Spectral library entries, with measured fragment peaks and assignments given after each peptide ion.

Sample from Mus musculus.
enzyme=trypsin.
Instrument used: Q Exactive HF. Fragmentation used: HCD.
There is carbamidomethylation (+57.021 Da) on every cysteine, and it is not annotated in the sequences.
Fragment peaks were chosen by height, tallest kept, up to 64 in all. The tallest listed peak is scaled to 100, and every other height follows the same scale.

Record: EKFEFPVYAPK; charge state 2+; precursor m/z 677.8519
'120.081': 16 [immonium F]
'129.102': 100 [y(1)-H2O+]
'130.086': 12 [y(1)-NH3+]
'136.075': 9 [immonium Y]
'139.087': 2
'145.098': 2
'147.112': 21 [y(1)+]
'169.133': 8 [PV-CO internal]
'183.149': 18
'188.073': 8
'195.113': 4
'197.128': 12 [PV internal]
'211.143': 8
'222.123': 13
'223.205': 3
'226.154': 11 [y(2)-H2O+]
'231.149': 3
'233.094': 16
'240.133': 46 [b(2)-H2O+]
'244.164': 50 [y(2)+]
'246.180': 3
'249.123': 2 [FE-CO internal]
'258.111': 3
'258.145': 10 [b(2)+]
'261.090': 7
'277.117': 11 [FE internal]
'299.173': 5
'304.165': 6
'315.202': 18 [y(3)+]
'317.217': 8
'325.187': 5
'344.195': 2 [FPV internal]
'359.206': 2
'360.191': 16 [PVY internal]
'369.189': 9
'387.200': 13 [b(3)-H2O+]
'405.211': 15 [b(3)+]
'416.288': 3
'424.186': 7 [FEF internal]
'431.228': 14 [PVYA internal]
'433.207': 5
'439.228': 2 [b(7)++]
'478.263': 13 [y(4)+]
'479.259': 4
'507.265': 3
'516.245': 5 [b(4)-H2O+]
'544.345': 7
'548.328': 8
'565.309': 2
'578.297': 7
'620.300': 2
'635.316': 2
'636.304': 5
'663.331': 2
'674.385': 27 [y(6)+]
'707.339': 7
'801.442': 7
'821.455': 15 [y(7)+]
'854.404': 5
'885.509': 15
'950.495': 10 [y(8)+]
'998.595': 5
'1095.657': 6
'1097.561': 19 [y(9)+]
Match confidence: 0.99

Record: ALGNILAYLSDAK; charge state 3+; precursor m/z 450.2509
'120.081': 14
'127.050': 4
'129.102': 30 [y(1)-H2O+]
'130.086': 14 [y(1)-NH3+]
'136.075': 100 [immonium Y]
'147.112': 24 [y(1)+]
'155.044': 4
'157.133': 55 [a(2)+]
'172.071': 32 [GN internal]
'173.128': 9
'175.118': 4
'181.097': 2
'183.112': 2
'185.128': 26 [b(2)+]
'187.143': 4
'199.180': 4 [IL-CO internal]
'200.138': 11 [y(2)-H2O+]
'201.123': 9 [y(2)-NH3+]
'203.066': 8 [SD internal]
'207.112': 20 [AY-CO internal]
'218.149': 61 [y(2)+]
'221.144': 4
'225.195': 12
'227.175': 2 [IL internal]
'228.133': 3 [NI internal]
'235.106': 16 [AY internal]
'237.124': 4
'240.133': 11
'242.149': 4 [b(3)+]
'243.108': 3
'249.157': 16 [YL-CO internal]
'253.190': 3
'257.160': 9
'274.103': 5 [SDA internal]
'277.152': 7 [YL internal]
'285.155': 28 [LGN internal]
'298.138': 4
'304.968': 13
'311.170': 16
'316.149': 13 [y(3)-NH3+]
'328.197': 8 [a(4)+]
'333.177': 13 [y(3)+]
'339.165': 11 [b(4)-NH3+]
'348.190': 8 [LAY internal]
'353.217': 10
'356.192': 30 [b(4)+]
'370.244': 8
'387.184': 4 [LSDA internal]
'398.240': 3 [LGNI internal]
'402.195': 3 [y(4)-H2O+]
'420.207': 52 [y(4)+]
'424.253': 15
'441.277': 14 [a(5)+]
'452.250': 18 [b(5)-NH3+]
'469.274': 24 [b(5)+]
'515.280': 2 [y(5)-H2O+]
'523.283': 3
'533.292': 31 [y(5)+]
'537.340': 4
'608.370': 3
'685.424': 3
'696.353': 25 [y(6)+]
'767.389': 33 [y(7)+]
'880.491': 7
Match confidence: 0.99

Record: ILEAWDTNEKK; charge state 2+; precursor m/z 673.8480
'120.081': 7
'126.055': 14
'129.102': 29 [y(1)-H2O+]
'130.086': 11 [y(1)-NH3+]
'136.076': 8
'147.076': 5
'147.112': 17 [y(1)+]
'155.081': 14
'157.097': 6
'157.133': 22
'158.092': 7
'159.091': 12 [immonium W]
'173.092': 10
'173.128': 8
'175.119': 23
'183.112': 10
'185.091': 7
'185.128': 22
'186.087': 7
'195.112': 7
'197.128': 7
'199.180': 54 [a(2)+]
'201.123': 10
'215.139': 14
'227.175': 29 [b(2)+]
'228.134': 42
'243.132': 12
'244.092': 6
'268.165': 16
'272.171': 32
'275.207': 7 [y(2)+]
'286.175': 8
'299.171': 100
'312.155': 5
'314.170': 7 [LEA internal]
'329.184': 6
'339.202': 5
'356.218': 11 [b(3)+]
'357.213': 9
'367.231': 9
'382.208': 21
'384.260': 9
'400.218': 12
'411.225': 10
'412.254': 6
'453.244': 16
'467.225': 15
'471.256': 5
'513.300': 6
'515.750': 61
'558.376': 6
'564.278': 21
'619.341': 12 [y(5)+]
'734.363': 17 [y(6)+]
'759.329': 7
'836.391': 8
'920.446': 20 [y(7)+]
'933.438': 39
'991.487': 23 [y(8)+]
'1030.493': 28
'1102.514': 8 [y(9)-H2O+]
'1120.524': 29 [y(9)+]
'1127.559': 7
'1233.606': 6 [y(10)+]
Match confidence: 0.99